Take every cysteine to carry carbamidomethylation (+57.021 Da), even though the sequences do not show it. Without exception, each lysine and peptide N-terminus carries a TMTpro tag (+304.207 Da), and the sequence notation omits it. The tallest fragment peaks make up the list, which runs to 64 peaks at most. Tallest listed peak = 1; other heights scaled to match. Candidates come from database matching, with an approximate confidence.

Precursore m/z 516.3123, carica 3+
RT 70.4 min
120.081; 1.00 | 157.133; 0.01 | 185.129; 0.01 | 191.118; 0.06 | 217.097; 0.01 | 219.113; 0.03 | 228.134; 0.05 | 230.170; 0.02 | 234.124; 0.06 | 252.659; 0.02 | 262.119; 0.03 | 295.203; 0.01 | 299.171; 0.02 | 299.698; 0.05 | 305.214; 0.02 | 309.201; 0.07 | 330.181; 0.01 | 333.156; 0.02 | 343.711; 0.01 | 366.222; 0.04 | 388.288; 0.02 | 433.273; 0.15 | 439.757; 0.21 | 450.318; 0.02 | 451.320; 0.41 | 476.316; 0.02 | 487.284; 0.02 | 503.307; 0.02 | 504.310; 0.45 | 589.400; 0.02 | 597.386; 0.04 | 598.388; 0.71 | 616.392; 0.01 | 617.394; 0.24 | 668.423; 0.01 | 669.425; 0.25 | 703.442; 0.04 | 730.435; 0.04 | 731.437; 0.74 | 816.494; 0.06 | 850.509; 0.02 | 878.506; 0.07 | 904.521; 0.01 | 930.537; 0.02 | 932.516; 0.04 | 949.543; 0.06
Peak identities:
  120.08 immonium F
  731.44 b4
  598.39 y2
  504.31 b2
  451.32 y1
  669.43 y3
  617.39 b3
  433.27 b1
  878.51 b5
  191.12 int(FA-CO)
  816.49 y4
  949.54 b6
  234.12 int(NF-CO)
  299.70 y2²⁺
  228.13 int(LN)
  703.44 a4
  932.52 b6-NH3
  262.12 int(NF)
  219.11 int(FA)
  305.21 whole tag
  589.40 a3
  930.54 y5
  333.16 int(NFA)
  850.51 a5
  299.17 int(ALN)
  487.28 b2-NH3
  476.32 a2
  157.13 int(AL-CO)
  185.13 int(AL)
Top candidate: QALNFAFK
Conf.: 99%
Chemical formula: C61[13C]14H117N13[15N]4O17 | Calculated monoisotopic mass: 1545.9164 Da | Mass error: -0.9 ppm | Share of listed intensity explained: 89% | Backbone bonds with an ion: 7 of 7 | Precursor neutral mass: 1545.915 Da | Termini: one end was not made by the enzyme | Order not shown by the fragments: none

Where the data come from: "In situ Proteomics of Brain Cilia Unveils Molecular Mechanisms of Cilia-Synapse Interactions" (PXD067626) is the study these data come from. The biological source of the sample is Mus musculus. Enzyme used for proteolysis: trypsin. Fragmentation = HCD.